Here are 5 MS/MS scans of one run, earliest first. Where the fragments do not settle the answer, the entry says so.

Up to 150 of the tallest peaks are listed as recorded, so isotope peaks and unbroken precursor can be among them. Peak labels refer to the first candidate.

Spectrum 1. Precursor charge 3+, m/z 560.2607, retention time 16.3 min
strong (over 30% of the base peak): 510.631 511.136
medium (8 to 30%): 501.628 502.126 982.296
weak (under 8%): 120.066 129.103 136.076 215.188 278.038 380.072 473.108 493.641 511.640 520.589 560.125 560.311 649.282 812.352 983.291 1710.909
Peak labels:
y7: 812.352
immonium Y: 136.076
y1: 120.066
y6: 649.282
Possible sequences:
- KQFTSSTSYNRGDST (confidence 0.60)

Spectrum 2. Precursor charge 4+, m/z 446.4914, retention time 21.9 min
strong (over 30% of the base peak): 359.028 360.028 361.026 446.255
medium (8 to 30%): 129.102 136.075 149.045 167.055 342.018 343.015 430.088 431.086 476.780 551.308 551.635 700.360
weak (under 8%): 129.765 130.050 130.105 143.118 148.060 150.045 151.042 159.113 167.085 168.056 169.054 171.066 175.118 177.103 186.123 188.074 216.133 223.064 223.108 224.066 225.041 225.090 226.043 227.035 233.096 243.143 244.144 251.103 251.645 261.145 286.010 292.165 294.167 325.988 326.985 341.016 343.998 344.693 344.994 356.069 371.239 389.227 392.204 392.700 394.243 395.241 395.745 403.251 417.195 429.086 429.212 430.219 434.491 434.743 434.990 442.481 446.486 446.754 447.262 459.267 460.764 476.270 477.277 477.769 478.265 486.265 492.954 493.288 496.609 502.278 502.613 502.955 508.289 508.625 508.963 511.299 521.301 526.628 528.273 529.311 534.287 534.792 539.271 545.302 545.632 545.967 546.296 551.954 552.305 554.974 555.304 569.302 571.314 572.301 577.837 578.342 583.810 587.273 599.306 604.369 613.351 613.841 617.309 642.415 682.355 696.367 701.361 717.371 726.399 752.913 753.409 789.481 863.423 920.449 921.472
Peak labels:
y14^3: 551.308
y8^2: 476.780
immonium Y: 136.075
y8^2 isotope: 477.277
y1: 148.060
y5: 604.369
y9^2: 534.287
y2: 261.145
y13^3: 508.289
b5: 617.309
y1-H2O: 130.050
y9^2 isotope: 534.792
y7^2: 395.241
y7: 789.481
y4: 476.270
y13^3 isotope: 508.625
y13-NH3^2: 753.409
b3: 417.195
b13-H2O^2: 752.913
y13^3 2nd isotope: 508.963
y7^2 isotope: 395.745
b5-H2O: 599.306
a2: 233.096
Possible sequences:
- MERLSVDYGKKSKLE (confidence 0.90)
Theoretical neutral mass: 1781.9346 Da
Share of listed intensity explained: 14%
Bonds covered: 11 of 14

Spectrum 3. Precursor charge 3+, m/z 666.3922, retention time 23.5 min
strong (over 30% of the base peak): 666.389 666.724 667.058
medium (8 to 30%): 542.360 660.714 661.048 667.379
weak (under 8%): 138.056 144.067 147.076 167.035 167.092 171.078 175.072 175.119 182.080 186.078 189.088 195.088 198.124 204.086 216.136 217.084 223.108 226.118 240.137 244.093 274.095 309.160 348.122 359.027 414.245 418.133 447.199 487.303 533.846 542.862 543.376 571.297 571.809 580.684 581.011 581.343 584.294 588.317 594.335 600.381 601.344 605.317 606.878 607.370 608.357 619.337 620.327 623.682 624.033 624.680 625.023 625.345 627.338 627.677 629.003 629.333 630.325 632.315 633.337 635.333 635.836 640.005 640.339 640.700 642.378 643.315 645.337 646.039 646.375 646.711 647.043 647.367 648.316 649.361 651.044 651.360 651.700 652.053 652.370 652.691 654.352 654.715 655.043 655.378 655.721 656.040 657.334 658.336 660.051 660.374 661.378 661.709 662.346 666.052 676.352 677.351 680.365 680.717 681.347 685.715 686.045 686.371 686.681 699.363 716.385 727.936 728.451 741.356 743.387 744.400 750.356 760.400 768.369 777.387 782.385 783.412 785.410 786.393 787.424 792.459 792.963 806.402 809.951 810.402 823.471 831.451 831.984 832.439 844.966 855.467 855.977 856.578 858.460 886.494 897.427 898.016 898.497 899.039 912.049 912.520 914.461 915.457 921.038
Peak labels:
parent^3: 666.389
parent^3 isotope: 666.724
parent^3 2nd isotope: 667.058
parent-NH3^3: 660.714
parent-NH3^3 isotope: 661.048
y9^2: 542.360
b7: 914.461
y9^2 isotope: 542.862
parent-NH3^3 2nd isotope: 661.378
b7 isotope: 915.457
y10^2: 606.878
parent-H2O^3: 660.374
y1: 175.119
b6: 785.410
b9^2: 571.297
y7: 856.578
y13^2: 792.459
parent-NH3^3 3rd isotope: 661.709
b14^2: 855.467
y12^2: 727.936
b14^2 isotope: 855.977
y13^2 isotope: 792.963
y9-NH3^2: 533.846
b7-NH3: 897.427
b3: 414.245
y5: 600.381
y4: 487.303
b2-H2O: 240.137
Possible sequences:
- KERELEEARKKLAQIR (confidence 0.90)
Theoretical neutral mass: 1996.1542 Da
Share of listed intensity explained: 77%
Bonds covered: 9 of 15

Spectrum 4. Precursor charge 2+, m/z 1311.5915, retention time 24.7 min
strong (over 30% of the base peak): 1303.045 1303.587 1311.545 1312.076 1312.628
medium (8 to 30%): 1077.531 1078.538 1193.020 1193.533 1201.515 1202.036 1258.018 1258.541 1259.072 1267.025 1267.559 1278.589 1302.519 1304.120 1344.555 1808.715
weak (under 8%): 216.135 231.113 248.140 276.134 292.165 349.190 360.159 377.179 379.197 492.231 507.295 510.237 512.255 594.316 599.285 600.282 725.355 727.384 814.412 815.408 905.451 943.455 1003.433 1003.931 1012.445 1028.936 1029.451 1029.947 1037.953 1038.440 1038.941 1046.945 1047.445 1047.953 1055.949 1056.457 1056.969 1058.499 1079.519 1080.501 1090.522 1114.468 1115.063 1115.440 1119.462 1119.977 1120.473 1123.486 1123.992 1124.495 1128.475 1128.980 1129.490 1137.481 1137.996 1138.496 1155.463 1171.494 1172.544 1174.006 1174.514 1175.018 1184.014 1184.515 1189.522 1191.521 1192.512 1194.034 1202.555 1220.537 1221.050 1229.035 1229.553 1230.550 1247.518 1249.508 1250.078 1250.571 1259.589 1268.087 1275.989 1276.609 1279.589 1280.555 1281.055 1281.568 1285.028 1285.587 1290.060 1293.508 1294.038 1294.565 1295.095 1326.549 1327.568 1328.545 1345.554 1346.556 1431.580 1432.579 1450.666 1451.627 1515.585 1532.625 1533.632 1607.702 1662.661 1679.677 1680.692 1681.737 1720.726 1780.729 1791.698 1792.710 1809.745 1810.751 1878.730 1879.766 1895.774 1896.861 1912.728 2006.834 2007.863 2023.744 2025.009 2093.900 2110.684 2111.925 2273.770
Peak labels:
b22-NH3^2: 1258.541
b12: 1344.555
b21-NH3^2: 1193.020
y11: 1278.589
y7: 814.412
b12 isotope: 1345.554
y5: 599.285
y3: 349.190
b19-NH3^2: 1047.445
b19^2: 1055.949
b20-H2O^2 isotope: 1128.980
b19^2 isotope: 1056.457
b20^2: 1137.481
b20-H2O^2 2nd isotope: 1129.490
y11 isotope: 1279.589
b20-H2O^2: 1128.475
b12-NH3: 1327.568
b19-H2O^2: 1046.945
b19-NH3^2 isotope: 1047.953
y4: 512.255
y20^2: 1123.486
int(SYKM): 510.237
b17: 1895.774
y6: 727.384
y21^2 isotope: 1174.514
y20^2 isotope: 1123.992
b11: 1229.553
a2: 248.140
b10: 1172.544
b2: 276.134
b18-NH3: 2006.834
y8: 943.455
y21^2: 1174.006
int(KSY): 379.197
b18-H2O^2 isotope: 1003.931
y13: 1450.666
int(KSYK): 507.295
b3: 377.179
b12 2nd isotope: 1346.556
b18-H2O^2: 1003.433
b12-H2O: 1326.549
y20^2 2nd isotope: 1124.495
y21^2 2nd isotope: 1175.018
b3-NH3: 360.159
b18^2: 1012.445
b19-NH3: 2093.900
y9: 1090.522
b11 isotope: 1230.550
Possible sequences:
- QFTSSTSYNRGDSTFESKSYKMA (confidence 0.99)
Theoretical neutral mass: 2621.1704 Da
Share of listed intensity explained: 22%
Bonds covered: 12 of 22
Taxon: Homo sapiens

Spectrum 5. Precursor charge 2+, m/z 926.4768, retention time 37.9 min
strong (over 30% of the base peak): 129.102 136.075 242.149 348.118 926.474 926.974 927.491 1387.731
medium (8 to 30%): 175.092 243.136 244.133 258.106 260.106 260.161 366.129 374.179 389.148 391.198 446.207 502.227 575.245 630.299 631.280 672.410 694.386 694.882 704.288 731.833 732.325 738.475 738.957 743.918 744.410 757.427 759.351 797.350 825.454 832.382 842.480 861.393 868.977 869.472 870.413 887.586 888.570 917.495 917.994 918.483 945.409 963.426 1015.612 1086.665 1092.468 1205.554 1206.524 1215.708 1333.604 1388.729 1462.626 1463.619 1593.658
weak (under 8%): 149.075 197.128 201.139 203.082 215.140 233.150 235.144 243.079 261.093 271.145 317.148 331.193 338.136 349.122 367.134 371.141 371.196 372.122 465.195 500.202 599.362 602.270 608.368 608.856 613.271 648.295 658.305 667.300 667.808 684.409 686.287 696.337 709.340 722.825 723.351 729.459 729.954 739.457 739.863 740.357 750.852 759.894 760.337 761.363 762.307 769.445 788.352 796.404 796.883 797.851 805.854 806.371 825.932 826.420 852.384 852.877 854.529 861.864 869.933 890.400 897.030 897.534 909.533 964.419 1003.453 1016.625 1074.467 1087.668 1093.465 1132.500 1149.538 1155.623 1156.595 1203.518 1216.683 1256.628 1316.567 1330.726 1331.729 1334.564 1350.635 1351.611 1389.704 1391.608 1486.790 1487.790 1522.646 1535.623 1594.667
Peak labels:
parent^2 isotope: 926.974
parent^2: 926.474
immonium Y: 136.075
b3-H2O: 348.118
y13: 1387.731
b3: 366.129
y13 isotope: 1388.729
y14^2: 743.918
y10: 1086.665
y16^2 isotope: 869.472
y8: 887.586
y13^2: 694.386
y11: 1215.708
y16^2: 868.977
y15^2: 825.454
y13^2 isotope: 694.882
y9: 1015.612
b4: 465.195
y11^2: 608.368
y12: 1330.726
y10 isotope: 1087.668
y11-H2O^2: 599.362
y2-H2O: 215.140
y2: 233.150
b3-H2O isotope: 349.122
a3: 338.136
y12 isotope: 1331.729
b3 isotope: 367.134
Possible sequences:
- DSYVGDEAQSKRGILTL (confidence 0.99)
Theoretical neutral mass: 1850.9374 Da
Share of listed intensity explained: 34%
Bonds covered: 10 of 16

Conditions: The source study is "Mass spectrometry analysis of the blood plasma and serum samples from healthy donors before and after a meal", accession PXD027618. The sample was sourced from Homo sapiens. Sample conditions: material: blood serum; clinical group: healthy; extract: endogenous peptides (below 10 kDa ultrafiltrate, C18 desalted). Protease treatment was omitted before the peptides were measured. The instrument was Q Exactive HF.